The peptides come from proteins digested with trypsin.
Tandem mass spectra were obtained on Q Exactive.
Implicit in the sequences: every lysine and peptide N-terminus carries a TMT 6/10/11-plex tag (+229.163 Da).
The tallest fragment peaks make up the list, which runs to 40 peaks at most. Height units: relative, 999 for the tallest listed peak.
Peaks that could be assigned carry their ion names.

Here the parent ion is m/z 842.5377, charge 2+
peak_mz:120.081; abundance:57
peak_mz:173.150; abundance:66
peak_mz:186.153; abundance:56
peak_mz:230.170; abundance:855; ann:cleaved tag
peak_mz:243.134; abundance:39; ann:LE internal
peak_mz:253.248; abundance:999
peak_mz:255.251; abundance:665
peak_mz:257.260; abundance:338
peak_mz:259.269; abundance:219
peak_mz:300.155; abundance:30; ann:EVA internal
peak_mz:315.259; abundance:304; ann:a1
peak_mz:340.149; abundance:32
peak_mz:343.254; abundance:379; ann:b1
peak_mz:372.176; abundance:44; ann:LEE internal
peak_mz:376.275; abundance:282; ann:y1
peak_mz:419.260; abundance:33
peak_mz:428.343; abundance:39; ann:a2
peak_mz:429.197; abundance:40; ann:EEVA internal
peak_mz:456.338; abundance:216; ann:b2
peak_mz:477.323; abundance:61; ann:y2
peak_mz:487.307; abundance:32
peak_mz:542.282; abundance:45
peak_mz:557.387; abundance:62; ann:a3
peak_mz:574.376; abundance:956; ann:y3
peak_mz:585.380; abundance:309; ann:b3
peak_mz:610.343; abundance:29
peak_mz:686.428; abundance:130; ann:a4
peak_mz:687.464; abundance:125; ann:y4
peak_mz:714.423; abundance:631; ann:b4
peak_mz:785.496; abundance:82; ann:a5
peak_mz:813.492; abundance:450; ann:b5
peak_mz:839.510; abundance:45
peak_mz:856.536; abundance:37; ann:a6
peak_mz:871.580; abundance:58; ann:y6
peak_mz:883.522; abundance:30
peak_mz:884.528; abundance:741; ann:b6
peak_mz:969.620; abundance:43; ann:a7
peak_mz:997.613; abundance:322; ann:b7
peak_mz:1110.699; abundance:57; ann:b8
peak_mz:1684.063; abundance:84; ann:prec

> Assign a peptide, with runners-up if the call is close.
* ILEEVALIPTK, probability 0.99

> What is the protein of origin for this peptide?
40S ribosomal protein S17 (KIW84_010967, A0A9D4YMK1, Pisum sativum), residues 34 to 44; the same sequence is also encoded elsewhere (other genes: 4).